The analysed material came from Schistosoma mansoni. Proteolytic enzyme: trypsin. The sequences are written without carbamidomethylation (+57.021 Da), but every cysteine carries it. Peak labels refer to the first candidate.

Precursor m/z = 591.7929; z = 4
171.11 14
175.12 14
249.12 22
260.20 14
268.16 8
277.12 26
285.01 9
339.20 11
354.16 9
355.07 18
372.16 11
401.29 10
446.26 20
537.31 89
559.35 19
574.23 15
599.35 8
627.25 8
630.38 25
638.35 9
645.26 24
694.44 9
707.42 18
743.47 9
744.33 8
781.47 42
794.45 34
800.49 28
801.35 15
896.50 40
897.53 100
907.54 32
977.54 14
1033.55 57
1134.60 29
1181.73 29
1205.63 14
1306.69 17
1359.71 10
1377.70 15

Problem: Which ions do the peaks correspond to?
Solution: 175.12 y1, 354.16 b3-H2O, 372.16 b3, 401.29 y3, 574.23 b5, 627.25 b6-H2O, 645.26 b6, 694.44 y6, 744.33 b7, 781.47 y7, 801.35 b8, 896.50 y8, 1033.55 y9, 1134.60 y10, 1205.63 y11, 1306.69 y12, 1359.71 y13-H2O

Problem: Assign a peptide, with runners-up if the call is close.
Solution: SFHSDAVGWATATHDSGVHLLR
Estimated probability: 0.99

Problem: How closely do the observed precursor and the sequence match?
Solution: Against the calculated m/z of 591.7924, the error is +0.8 ppm.

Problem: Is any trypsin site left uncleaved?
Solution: It has none.